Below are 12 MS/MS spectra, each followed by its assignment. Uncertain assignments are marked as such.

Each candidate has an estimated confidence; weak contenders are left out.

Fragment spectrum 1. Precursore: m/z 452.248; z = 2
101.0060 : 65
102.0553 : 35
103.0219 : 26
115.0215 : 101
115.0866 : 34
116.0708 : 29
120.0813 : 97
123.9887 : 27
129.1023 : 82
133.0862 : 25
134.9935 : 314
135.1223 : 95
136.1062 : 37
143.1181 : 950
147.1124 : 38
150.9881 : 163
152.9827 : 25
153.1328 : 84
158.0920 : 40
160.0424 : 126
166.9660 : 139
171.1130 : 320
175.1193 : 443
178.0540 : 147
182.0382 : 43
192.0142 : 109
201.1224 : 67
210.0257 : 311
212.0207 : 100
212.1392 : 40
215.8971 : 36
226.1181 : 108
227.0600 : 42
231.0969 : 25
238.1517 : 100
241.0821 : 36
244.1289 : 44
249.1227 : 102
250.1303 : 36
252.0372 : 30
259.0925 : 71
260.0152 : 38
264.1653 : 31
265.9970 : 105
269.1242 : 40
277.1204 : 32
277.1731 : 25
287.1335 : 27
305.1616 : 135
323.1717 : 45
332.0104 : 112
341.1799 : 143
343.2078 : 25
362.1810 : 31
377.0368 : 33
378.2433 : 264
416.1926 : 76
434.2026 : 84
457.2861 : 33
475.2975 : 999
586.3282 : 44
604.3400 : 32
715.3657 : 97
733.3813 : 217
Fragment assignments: y1 = 153.1328 | y3 = 378.2433 | y4 = 475.2975 | y4++ = 238.1517 | y5 = 604.3400 | y6 = 733.3813 | b2 = 171.1130 | y1-H2O = 135.1223 | y1-NH3 = 136.1062 | y2-NH3 = 264.1653 | y4-H2O = 457.2861 | y5-H2O = 586.3282 | y6-H2O = 715.3657 | a2 = 143.1181 | int PQ = 226.1181 | int EE-CO = 231.0969 | int EE-H2O = 241.0821 | int EE = 259.0925 | int PPQ = 323.1717 | imm. E = 102.0553
Suggested sequence: AVEEPPQK[Label:13C(6)] (prob. 0.99)
PTMs: a heavy SILAC label on K8; Chemical formula: C33[13C]6H64N10O14; Theoretical neutral mass: 902.4805 Da; Share of listed intensity explained: 49%; Source protein: 17S U2 SnRNP complex component HTATSF1 (Htatsf1, Q8BGC0)

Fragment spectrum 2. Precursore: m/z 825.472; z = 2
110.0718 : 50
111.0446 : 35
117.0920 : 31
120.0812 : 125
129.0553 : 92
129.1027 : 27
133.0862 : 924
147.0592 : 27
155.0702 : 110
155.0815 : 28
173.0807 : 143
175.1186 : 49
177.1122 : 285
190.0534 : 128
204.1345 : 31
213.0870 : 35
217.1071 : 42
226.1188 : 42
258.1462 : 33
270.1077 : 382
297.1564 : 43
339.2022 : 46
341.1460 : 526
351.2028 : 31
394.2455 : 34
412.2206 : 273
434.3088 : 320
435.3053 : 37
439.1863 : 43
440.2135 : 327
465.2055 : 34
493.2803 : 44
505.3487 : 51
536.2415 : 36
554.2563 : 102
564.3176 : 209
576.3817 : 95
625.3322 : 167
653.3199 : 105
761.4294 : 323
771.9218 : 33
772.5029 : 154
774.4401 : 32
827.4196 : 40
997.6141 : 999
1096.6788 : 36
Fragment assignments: y4 = 434.3088 | y5 = 505.3487 | y6 = 576.3817 | y8 = 772.5029 | y11 = 997.6141 | y12 = 1096.6788 | b7 = 554.2563 | b8 = 653.3199 | b6-H2O = 465.2055 | b7-H2O = 536.2415 | a8 = 625.3322 | int PGA = 226.1188 | int PGD = 270.1077 | int APVA = 339.2022 | int PGDA = 341.1460 | int PGDAV = 440.2135 | int PGAPVA = 493.2803
Suggested sequence: GGVPGDAVPGAPVAAPLAK[Label:13C(6)] (prob. 0.85); alternatively none of these (prob. 0.15)
PTMs: a heavy SILAC label on K19; Chemical formula: C68[13C]6H122N20O22; Theoretical neutral mass: 1648.9244 Da; Share of listed intensity explained: 51%; Source protein: Serine/threonine-protein kinase PLK1 (Plk1, Q07832)

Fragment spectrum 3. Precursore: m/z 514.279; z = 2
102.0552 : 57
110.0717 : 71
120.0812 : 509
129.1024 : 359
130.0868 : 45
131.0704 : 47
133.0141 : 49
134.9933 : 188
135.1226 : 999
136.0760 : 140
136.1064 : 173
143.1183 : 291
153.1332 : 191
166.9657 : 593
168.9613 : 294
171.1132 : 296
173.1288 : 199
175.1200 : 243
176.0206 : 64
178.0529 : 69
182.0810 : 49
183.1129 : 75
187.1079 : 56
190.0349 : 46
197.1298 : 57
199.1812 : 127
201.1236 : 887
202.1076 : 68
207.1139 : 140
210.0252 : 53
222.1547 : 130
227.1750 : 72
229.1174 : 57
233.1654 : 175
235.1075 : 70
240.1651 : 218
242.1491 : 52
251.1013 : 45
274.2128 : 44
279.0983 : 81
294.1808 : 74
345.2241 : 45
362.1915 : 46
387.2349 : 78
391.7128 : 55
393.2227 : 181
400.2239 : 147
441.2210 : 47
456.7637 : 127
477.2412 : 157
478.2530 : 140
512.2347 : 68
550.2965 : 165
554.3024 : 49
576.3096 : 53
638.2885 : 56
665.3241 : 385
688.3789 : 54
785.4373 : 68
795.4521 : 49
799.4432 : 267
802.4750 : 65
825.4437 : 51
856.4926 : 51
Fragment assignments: y1 = 153.1332 | y2 = 240.1651 | y3 = 387.2349 | y4 = 550.2965 | y5 = 665.3241 | y6 = 799.4432 | y6++ = 400.2239 | y7++ = 456.7637 | b2 = 229.1174 | b4 = 478.2530 | y1-H2O = 135.1226 | y1-NH3 = 136.1064 | y2-H2O = 222.1547 | y6-NH3++ = 391.7128 | b3-H2O = 345.2241 | a2 = 201.1236 | imm. F = 120.0812 | imm. Y = 136.0760
Suggested sequence: DLK[Label:13C(6)]DYFSK[Label:13C(6)] (prob. 0.99)
PTMs: a heavy SILAC label on K3 and a heavy SILAC label on K8; Chemical formula: C35[13C]12H70N10O15; Theoretical neutral mass: 1026.5425 Da; Share of listed intensity explained: 48%; Source protein: Heterogeneous nuclear ribonucleoprotein D0 (Hnrnpd, Q60668)

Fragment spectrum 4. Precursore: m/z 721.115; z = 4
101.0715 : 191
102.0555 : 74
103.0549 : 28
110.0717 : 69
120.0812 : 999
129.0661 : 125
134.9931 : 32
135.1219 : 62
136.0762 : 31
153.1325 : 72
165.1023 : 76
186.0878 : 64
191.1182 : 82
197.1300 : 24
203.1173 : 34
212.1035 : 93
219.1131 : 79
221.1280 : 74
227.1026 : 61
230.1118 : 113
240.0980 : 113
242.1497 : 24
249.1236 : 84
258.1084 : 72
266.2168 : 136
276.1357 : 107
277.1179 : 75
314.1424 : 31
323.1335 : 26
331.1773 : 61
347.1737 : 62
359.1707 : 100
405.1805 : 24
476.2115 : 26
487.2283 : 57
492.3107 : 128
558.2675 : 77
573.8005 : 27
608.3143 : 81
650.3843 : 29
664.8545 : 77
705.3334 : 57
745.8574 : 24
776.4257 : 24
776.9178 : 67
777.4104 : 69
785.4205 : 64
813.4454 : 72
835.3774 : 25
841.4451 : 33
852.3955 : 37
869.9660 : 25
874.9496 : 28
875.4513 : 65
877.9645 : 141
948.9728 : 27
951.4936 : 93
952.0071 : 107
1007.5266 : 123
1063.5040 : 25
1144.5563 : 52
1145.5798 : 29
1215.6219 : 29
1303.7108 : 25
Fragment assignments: y1 = 153.1325 | y2 = 266.2168 | y4 = 492.3107 | y6 = 650.3843 | y7 = 813.4454 | y9 = 1007.5266 | y11 = 1215.6219 | y11++ = 608.3143 | y12++ = 664.8545 | y14++ = 785.4205 | y16++ = 877.9645 | y17++ = 951.4936 | b2 = 129.0661 | b3 = 230.1118 | b8 = 852.3955 | y1-H2O = 135.1219 | y14-H2O++ = 776.4257 | y14-NH3++ = 776.9178 | b3-H2O = 212.1035 | b4-H2O = 359.1707 | b5-H2O = 487.2283 | b6-H2O = 558.2675 | b7-H2O = 705.3334 | a2 = 101.0715 | int GQ = 186.0878 | int AF-CO = 191.1182 | int AF = 219.1131 | int TF-CO = 221.1280 | int PE = 227.1026 | int EQ-H2O = 240.0980 | int QL = 242.1497 | int TF = 249.1236 | int EQ = 258.1084 | int FQ = 276.1357 | int FE = 277.1179 | int FQA = 347.1737 | int QAFE = 476.2115 | imm. E = 102.0555 | imm. H = 110.0717 | imm. F = 120.0812 | imm. Y = 136.0762
Suggested sequence: AGTFQAFEQFGQQLLAHGHYASPEIK[Label:13C(6)] (prob. 0.99)
PTMs: a heavy SILAC label on K26; Chemical formula: C126[13C]6H191N35O38; Theoretical neutral mass: 2880.4291 Da; Share of listed intensity explained: 82%; Source protein: Spectrin alpha chain, non-erythrocytic 1 (Sptan1, P16546)

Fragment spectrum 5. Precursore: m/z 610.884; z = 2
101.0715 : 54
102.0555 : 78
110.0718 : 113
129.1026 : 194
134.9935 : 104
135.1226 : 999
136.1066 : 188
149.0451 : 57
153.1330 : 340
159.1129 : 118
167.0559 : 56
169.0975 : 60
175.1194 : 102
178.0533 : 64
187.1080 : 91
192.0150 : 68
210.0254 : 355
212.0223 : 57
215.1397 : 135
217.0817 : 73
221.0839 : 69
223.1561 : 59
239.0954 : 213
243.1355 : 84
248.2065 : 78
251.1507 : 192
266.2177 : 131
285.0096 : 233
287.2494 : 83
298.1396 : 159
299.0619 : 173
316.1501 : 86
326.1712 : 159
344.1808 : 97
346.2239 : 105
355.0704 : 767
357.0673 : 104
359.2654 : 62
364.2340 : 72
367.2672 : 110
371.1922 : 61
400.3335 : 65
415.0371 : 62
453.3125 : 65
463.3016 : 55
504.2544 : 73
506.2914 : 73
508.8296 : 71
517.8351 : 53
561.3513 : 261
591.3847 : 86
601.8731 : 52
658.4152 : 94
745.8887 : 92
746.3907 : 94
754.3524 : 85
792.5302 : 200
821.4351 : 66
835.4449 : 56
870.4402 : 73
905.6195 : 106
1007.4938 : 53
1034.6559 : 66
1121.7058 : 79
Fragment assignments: y1 = 153.1330 | y2 = 287.2494 | y3 = 400.3335 | y5 = 658.4152 | y6 = 792.5302 | y7 = 905.6195 | y7++ = 453.3125 | y8 = 1034.6559 | y8++ = 517.8351 | y9 = 1121.7058 | y9++ = 561.3513 | b2 = 187.1080 | b3 = 316.1501 | b7 = 821.4351 | y1-H2O = 135.1226 | y1-NH3 = 136.1066 | y8-H2O++ = 508.8296 | b2-H2O = 169.0975 | b3-H2O = 298.1396 | a2 = 159.1129 | parent-H2O++ = 601.8731 | int ELK[Label:13C(6)]E = 506.2914 | imm. E = 102.0555
Suggested sequence: VSELK[Label:13C(6)]EELK[Label:13C(6)]K[Label:13C(6)] (prob. 0.99)
PTMs: a heavy SILAC label on K5, a heavy SILAC label on K9 and a heavy SILAC label on K10; Chemical formula: C35[13C]18H95N13O18; Theoretical neutral mass: 1219.7522 Da; Share of listed intensity explained: 41%; Source protein: Heterogeneous nuclear ribonucleoprotein U (Hnrnpu, Q8VEK3)

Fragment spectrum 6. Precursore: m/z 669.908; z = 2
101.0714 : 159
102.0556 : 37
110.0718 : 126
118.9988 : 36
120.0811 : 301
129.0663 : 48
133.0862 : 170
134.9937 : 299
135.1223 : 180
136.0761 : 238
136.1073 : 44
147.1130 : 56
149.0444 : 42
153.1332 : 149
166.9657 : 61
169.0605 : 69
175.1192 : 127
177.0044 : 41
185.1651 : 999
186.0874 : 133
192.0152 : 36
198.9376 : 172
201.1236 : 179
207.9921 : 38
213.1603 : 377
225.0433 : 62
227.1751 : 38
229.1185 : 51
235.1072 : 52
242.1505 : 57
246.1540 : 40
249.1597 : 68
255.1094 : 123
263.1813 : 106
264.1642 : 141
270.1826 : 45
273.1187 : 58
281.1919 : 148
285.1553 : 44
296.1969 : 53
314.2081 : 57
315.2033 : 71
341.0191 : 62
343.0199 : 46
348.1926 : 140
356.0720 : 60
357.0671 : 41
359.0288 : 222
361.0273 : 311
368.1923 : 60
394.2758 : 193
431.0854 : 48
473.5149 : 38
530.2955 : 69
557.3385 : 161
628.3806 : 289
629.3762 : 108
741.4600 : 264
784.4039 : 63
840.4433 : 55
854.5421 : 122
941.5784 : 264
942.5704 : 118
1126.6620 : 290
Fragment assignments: y1 = 153.1332 | y2 = 281.1919 | y3 = 394.2758 | y4 = 557.3385 | y5 = 628.3806 | y6 = 741.4600 | y7 = 854.5421 | y8 = 941.5784 | y10 = 1126.6620 | b2 = 213.1603 | b3 = 270.1826 | y1-H2O = 135.1223 | y1-NH3 = 136.1073 | y2-H2O = 263.1813 | y2-NH3 = 264.1642 | a2 = 185.1651 | int GQ = 186.0874 | int SI = 201.1236 | int II = 227.1751 | int AY = 235.1072 | int LQ = 242.1505 | int GQS-H2O = 255.1094 | int GQS = 273.1187 | int VGQ = 285.1553 | int SII-H2O = 296.1969 | int SII = 314.2081 | int IAY = 348.1926 | imm. Q = 101.0714 | imm. Y = 136.0761
Suggested sequence: LVGQSIIAYLQK[Label:13C(6)] (prob. 0.99)
PTMs: a heavy SILAC label on K12; Chemical formula: C56[13C]6H105N15O17; Theoretical neutral mass: 1337.8014 Da; Share of listed intensity explained: 61%; Source protein: Coatomer subunit alpha (Copa, Q8CIE6)

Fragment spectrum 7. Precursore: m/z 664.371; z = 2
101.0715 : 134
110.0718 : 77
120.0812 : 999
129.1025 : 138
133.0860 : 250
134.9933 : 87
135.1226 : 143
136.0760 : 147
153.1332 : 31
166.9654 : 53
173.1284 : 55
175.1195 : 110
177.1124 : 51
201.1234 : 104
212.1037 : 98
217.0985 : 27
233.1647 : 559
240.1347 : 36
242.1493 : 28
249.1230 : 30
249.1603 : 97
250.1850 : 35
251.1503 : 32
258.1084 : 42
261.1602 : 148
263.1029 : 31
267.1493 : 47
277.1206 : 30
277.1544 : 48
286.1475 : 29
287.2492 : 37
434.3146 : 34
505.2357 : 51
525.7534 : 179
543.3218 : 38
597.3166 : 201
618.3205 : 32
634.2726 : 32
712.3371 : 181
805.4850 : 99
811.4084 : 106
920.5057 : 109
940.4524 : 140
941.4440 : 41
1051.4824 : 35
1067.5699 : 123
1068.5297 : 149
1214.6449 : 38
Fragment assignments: y1 = 153.1332 | y2 = 287.2492 | y3 = 434.3146 | y6 = 805.4850 | y7 = 920.5057 | y8 = 1067.5699 | y9 = 1214.6449 | b2 = 261.1602 | y1-H2O = 135.1226 | b4-H2O = 505.2357 | b5-H2O = 618.3205 | a2 = 233.1647 | int FD = 263.1029 | imm. F = 120.0812
Suggested sequence: IFFDIEEFK[Label:13C(6)]K[Label:13C(6)] (prob. 0.99)
PTMs: a heavy SILAC label on K9 and a heavy SILAC label on K10; Chemical formula: C53[13C]12H94N12O17; Theoretical neutral mass: 1326.7262 Da; Share of listed intensity explained: 46%; Source protein: LINE-1 type transposase domain-containing protein 1 (L1td1, Q587J6)

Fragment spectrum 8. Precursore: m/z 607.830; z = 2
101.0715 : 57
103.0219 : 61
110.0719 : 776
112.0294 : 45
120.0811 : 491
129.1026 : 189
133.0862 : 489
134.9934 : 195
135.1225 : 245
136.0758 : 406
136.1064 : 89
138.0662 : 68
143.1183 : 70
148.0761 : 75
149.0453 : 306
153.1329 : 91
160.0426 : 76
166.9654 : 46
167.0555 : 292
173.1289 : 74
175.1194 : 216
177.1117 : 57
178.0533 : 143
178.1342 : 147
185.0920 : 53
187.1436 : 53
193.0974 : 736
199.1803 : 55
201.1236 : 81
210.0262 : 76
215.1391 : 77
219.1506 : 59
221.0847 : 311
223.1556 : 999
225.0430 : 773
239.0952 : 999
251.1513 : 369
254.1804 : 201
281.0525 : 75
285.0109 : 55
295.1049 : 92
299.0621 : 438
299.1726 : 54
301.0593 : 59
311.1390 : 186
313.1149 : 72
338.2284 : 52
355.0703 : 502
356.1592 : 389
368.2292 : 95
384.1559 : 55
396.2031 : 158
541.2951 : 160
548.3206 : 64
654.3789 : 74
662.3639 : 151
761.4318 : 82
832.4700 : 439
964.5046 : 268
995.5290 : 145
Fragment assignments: y1 = 153.1329 | y2 = 254.1804 | y5 = 541.2951 | y6 = 654.3789 | y8 = 964.5046 | b2 = 251.1513 | y1-H2O = 135.1225 | y1-NH3 = 136.1064 | b3-H2O = 396.2031 | a2 = 223.1556 | imm. H = 110.0719 | imm. F = 120.0811 | imm. Y = 136.0758
Suggested sequence: HIYFITGETK[Label:13C(6)] (prob. 0.75); alternatively none of these (prob. 0.25)

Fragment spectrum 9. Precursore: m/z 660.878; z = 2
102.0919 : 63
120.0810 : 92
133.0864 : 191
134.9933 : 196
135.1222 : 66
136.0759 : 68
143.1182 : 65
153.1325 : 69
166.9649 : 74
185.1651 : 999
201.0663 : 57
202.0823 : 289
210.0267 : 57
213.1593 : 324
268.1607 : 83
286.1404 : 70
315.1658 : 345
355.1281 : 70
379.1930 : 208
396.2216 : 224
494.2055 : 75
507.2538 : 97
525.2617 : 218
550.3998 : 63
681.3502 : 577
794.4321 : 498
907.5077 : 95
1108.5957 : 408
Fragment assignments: y1 = 153.1325 | y2 = 268.1607 | y3 = 396.2216 | y4 = 525.2617 | y6 = 681.3502 | y7 = 794.4321 | y8 = 907.5077 | y10 = 1108.5957 | b2 = 213.1593 | y1-H2O = 135.1222 | y3-NH3 = 379.1930 | y4-H2O = 507.2538 | a2 = 185.1651 | int SN = 202.0823 | int GVE = 286.1404 | int SNL = 315.1658
Suggested sequence: IVSNLLGVEQDK[Label:13C(6)] (prob. 0.99)
PTMs: a heavy SILAC label on K12; Chemical formula: C51[13C]6H99N15O20; Theoretical neutral mass: 1319.7392 Da; Share of listed intensity explained: 81%; Source protein: Steroid hormone receptor ERR2 (Esrrb, Q61539)

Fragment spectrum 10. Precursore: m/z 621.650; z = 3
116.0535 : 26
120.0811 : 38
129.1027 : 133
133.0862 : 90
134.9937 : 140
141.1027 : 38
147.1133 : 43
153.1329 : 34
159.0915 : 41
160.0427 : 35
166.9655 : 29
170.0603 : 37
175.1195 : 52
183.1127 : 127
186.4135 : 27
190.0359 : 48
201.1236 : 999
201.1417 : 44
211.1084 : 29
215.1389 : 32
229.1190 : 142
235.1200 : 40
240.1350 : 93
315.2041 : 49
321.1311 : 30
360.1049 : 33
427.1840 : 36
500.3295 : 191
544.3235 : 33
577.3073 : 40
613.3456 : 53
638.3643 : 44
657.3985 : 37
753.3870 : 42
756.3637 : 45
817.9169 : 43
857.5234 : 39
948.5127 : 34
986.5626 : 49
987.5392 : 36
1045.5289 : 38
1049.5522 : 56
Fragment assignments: y1 = 153.1329 | y4 = 500.3295 | y8 = 948.5127 | y9 = 1049.5522 | y11++ = 638.3643 | y13++ = 753.3870 | y14++ = 817.9169 | b2 = 229.1190 | b2-H2O = 211.1084 | a2 = 201.1236 | int IT = 215.1389 | int HP = 235.1200 | int EDD = 360.1049
Suggested sequence: DLEDDIITSHSHPHIK[Label:13C(6)] (prob. 0.90)
PTMs: a heavy SILAC label on K16; Chemical formula: C74[13C]6H125N23O28; Theoretical neutral mass: 1861.9266 Da; Share of listed intensity explained: 53%; Source protein: Midasin (Mdn1, A2ANY6)

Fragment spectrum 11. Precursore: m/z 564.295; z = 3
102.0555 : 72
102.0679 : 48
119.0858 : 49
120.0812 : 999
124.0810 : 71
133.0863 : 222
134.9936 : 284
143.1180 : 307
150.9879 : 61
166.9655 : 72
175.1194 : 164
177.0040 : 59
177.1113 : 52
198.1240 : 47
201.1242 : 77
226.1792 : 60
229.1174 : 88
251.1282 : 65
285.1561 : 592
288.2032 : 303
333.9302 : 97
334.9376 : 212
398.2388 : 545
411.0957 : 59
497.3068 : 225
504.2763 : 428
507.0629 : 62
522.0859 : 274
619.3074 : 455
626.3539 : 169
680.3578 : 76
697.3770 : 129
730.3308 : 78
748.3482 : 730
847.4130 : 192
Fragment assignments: y1 = 175.1194 | y2 = 288.2032 | y4 = 504.2763 | y5 = 619.3074 | y6 = 748.3482 | y7 = 847.4130 | b2 = 285.1561 | b3 = 398.2388 | b4 = 497.3068 | b5 = 626.3539 | b6 = 697.3770 | y6-H2O = 730.3308 | b6-NH3 = 680.3578 | a1 = 143.1180 | int VE-CO = 201.1242 | int VE = 229.1174 | imm. E = 102.0555 | imm. F = 120.0812
Suggested sequence: [Carbamidomethyl]-LNLVEAFVEDSELR (prob. 0.75); alternatively none of these (prob. 0.25)

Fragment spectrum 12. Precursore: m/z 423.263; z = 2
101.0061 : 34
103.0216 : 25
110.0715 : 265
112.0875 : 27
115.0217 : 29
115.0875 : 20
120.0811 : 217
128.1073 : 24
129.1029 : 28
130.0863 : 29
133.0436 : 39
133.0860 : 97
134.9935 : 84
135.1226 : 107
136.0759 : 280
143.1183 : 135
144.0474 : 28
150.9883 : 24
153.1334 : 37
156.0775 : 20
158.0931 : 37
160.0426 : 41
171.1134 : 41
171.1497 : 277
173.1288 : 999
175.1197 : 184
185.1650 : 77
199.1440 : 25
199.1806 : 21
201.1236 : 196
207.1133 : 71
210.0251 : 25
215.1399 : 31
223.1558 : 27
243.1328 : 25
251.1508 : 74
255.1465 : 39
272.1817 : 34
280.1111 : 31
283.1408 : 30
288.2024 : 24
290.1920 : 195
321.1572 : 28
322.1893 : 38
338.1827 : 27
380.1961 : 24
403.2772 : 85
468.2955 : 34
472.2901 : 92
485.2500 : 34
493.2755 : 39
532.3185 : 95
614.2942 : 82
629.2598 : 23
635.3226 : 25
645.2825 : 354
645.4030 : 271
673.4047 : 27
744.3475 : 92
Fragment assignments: y1 = 153.1334 | y2 = 290.1920 | y3 = 403.2772 | y4 = 532.3185 | y5 = 645.4030 | b2 = 201.1236 | y1-H2O = 135.1226 | y2-H2O = 272.1817 | a2 = 173.1288 | int ELH = 380.1961 | int LELH = 493.2755 | imm. H = 110.0715
Suggested sequence: SLLELHK[Label:13C(6)] (prob. 0.99)
PTMs: a heavy SILAC label on K7; Chemical formula: C32[13C]6H66N10O11; Theoretical neutral mass: 844.5114 Da; Share of listed intensity explained: 43%

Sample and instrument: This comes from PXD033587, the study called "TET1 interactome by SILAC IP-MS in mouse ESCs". The biological source of the sample is Mus musculus. The sample: material: embryonic stem cells; silac mix: Tet1 FLAG IP (light) vs empty vector IP (heavy). The enzyme used for digestion was trypsin. Instrument = LTQ Orbitrap Velos; fragmentation = HCD.